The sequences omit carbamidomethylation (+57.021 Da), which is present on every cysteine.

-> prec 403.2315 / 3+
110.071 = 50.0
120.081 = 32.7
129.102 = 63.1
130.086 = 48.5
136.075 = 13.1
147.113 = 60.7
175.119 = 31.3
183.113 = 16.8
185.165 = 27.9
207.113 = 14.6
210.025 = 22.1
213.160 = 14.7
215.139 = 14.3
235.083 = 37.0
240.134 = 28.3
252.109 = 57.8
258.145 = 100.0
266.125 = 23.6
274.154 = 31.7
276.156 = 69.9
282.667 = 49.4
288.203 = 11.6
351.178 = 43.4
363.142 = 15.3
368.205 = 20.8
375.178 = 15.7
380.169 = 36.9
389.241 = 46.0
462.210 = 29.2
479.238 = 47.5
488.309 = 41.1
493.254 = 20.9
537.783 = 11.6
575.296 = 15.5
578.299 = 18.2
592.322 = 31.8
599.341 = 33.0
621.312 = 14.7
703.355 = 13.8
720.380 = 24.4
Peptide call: VNHQLQVIEK - 0.99
Modified residues: none; Share of listed intensity explained: 69%; Backbone bonds with an ion: 7 of 9; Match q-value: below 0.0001; Protein match: Uncharacterized protein (Rv0108c, O53630); Position in protein: 44-53; Protein's organism: Mycobacterium tuberculosis; Order taken from the database: V1-H3
Ions assigned:
| m/z | ion |
|---|---|
| 110.071 | imm H |
| 129.102 | y(1)-H2O+ |
| 130.086 | y(1)-NH3+ |
| 147.113 | y(1)+ |
| 185.165 | int(VI-CO) |
| 213.160 | int(VI) |
| 252.109 | int(NH) |
| 258.145 | y(2)-H2O+ |
| 266.125 | int(HQ) |
| 276.156 | y(2)+ |
| 351.178 | b(3)+ |
| 380.169 | int(NHQ) |
| 389.241 | y(3)+ |
| 462.210 | b(4)-NH3+ |
| 479.238 | b(4)+ |
| 488.309 | y(4)+ |
| 493.254 | int(NHQL) |
| 575.296 | b(5)-NH3+ |
| 592.322 | b(5)+ |
| 599.341 | y(5)-NH3+ |
| 703.355 | b(6)-NH3+ |
| 720.380 | b(6)+ |

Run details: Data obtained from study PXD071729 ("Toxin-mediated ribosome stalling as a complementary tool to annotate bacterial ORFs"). The sample was obtained from Mycobacterium tuberculosis H37Rv. Digestion was done with trypsin. The instrument was Orbitrap Eclipse.